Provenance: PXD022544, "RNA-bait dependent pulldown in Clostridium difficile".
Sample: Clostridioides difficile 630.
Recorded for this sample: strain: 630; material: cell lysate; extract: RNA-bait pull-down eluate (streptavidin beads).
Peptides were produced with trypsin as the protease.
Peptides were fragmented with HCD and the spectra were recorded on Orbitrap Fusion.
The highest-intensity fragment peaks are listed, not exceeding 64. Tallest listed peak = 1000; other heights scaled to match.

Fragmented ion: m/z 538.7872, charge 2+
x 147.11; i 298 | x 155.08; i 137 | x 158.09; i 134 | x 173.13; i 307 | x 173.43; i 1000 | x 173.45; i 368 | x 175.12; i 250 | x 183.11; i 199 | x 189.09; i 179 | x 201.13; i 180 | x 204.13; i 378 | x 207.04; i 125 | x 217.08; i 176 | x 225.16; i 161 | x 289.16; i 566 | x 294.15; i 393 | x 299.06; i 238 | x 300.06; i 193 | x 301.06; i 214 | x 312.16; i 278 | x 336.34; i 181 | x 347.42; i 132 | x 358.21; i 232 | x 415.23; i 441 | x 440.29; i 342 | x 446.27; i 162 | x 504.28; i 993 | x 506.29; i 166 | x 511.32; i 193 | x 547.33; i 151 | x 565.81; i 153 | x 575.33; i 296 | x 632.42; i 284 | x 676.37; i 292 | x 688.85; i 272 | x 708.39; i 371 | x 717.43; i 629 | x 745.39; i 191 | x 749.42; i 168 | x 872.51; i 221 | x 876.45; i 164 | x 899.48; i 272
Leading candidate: LSEATAPLM(ox)K
Posterior probability: 0.99
Competing matches: -
PTMs: oxidation on M9 | Bonds covered: 6 of 9 | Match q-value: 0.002 | Source protein: Bifunctional carbon monoxide dehydrogenase/acetyl-CoA synthase, delta subunit (CD630_07260, Q189S0) | Residues: 53-62 | Neutral mass: 1075.560 Da | Stretches of unproven order: L1-S2, E3-A4, P7-L8
Annotated peaks:
147.11	y1
294.15	y2
504.28	y4
575.33	y5
676.37	y6
876.45	y8
201.13	b2
440.29	y4-CH4SO
511.32	y5-CH4SO
899.48	y9-CH4SO
183.11	b2-H2O
312.16	b3-H2O
173.13	a2